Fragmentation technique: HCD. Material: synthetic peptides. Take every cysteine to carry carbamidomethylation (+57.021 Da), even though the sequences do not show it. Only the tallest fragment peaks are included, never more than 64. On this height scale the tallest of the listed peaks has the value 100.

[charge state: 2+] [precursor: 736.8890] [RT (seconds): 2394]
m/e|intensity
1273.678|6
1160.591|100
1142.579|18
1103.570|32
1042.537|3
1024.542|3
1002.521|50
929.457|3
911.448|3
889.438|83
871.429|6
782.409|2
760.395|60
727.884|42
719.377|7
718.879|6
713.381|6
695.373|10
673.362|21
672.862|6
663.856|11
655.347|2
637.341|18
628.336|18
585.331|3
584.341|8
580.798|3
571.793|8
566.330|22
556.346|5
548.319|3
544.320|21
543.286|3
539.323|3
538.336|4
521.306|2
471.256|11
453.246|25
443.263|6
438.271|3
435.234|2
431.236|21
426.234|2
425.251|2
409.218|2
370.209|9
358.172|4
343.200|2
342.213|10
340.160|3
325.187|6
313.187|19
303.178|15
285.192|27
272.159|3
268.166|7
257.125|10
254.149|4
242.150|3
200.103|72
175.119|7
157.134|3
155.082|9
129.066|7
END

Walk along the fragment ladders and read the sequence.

The precursor ion (m/z 736.8890, charge 2+) has a neutral mass of 1471.763 Da.

y series, C-terminal residue first, counted from water plus a proton (19.018):
y1 175.119: +156.101 = R
y2 303.178: +128.059 = Q
y3 431.236: +128.058 = Q
y4 544.320: +113.084 = L/I
y5 673.362: +129.042 = E
y6 760.395: +87.033 = S
y7 889.438: +129.043 = E
y8 1002.521: +113.083 = L/I
y9 1103.570: +101.049 = T
y10 1160.591: +57.021 = G
y11 1273.678: +113.087 = L/I
Delta (MH+ - last y): 199.09 = perhaps A + Q (order unknown)

b-ion ladder, read starting at the N-terminus, from a single proton (1.007):
b? 129.066: +128.059 = perhaps Q, or A + G (order unknown)
b? 200.103: +71.037 = A
b? 313.187: +113.084 = L/I
b? 370.209: +57.022 = G
b? 471.256: +101.047 = T
b? 584.341: +113.085 = L/I
b? 713.381: +129.040 = E
b? 929.457: +216.076 = perhaps D + T, or E + S (order unknown)
b? 1042.537: +113.080 = L/I
From the last b ion to the whole peptide (MH+, less water): 412.22 = an open gap

Result: [gap 128.059]ALGTLESELQQR, incomplete where a mass is shown. Mass does not tell L from I, so L stands for either.

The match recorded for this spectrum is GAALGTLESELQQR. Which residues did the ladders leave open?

- GA: calculated 128.059, observed 128.059
The whole peptide comes to 1471.763 Da, against 1471.763 measured.

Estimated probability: 99%
Peak identities:
175.119,y(1)
303.178,y(2)
431.236,y(3)
544.320,y(4)
673.362,y(5)
760.395,y(6)
889.438,y(7)
1002.521,y(8)
1103.570,y(9)
1160.591,y(10)
580.798,y(10)++
1273.678,y(11)
637.341,y(11)++
672.862,y(12)++
129.066,b(2)
200.103,b(3)
313.187,b(4)
370.209,b(5)
471.256,b(6)
584.341,b(7)
713.381,b(8)
929.457,b(10)
1042.537,b(11)
655.347,y(5)-H2O
871.429,y(7)-H2O
543.286,y(9)-H2O++
1142.579,y(10)-H2O
571.793,y(10)-H2O++
628.336,y(11)-H2O++
663.856,y(12)-H2O++
453.246,b(6)-H2O
566.330,b(7)-H2O
695.373,b(8)-H2O
782.409,b(9)-H2O
911.448,b(10)-H2O
285.192,a(4)
342.213,a(5)
443.263,a(6)
556.346,a(7)
727.884,precursor-H2O++
242.150,internal LQ
254.149,internal LGT-H2O
257.125,internal QQ
272.159,internal LGT
343.200,internal ALGT